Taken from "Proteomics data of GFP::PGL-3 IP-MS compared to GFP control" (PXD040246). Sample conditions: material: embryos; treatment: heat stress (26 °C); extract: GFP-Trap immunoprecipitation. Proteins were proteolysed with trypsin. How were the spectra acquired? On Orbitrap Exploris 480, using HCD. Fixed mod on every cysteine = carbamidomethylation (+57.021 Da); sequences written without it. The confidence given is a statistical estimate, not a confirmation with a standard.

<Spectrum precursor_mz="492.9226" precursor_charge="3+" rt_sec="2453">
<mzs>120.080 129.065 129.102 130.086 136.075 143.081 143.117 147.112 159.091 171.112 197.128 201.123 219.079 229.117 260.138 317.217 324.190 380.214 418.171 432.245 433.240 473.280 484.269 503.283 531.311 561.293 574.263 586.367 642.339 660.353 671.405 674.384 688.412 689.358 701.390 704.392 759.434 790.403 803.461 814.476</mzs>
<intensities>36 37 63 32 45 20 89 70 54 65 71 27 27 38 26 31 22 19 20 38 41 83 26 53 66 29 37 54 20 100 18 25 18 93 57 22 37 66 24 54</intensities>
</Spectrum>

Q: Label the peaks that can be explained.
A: 147.11 (y1); 503.28 (y4); 689.36 (y5); 790.40 (y6); 129.07 (b2); 418.17 (b5); 574.26 (b7); 129.10 (y1-18); 130.09 (y1-17); 159.09 (imm W)

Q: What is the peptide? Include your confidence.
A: GAM[+15.9949]AAVGLTWEQVK
P(correct): 99%

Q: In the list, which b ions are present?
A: b2, b5 and b7.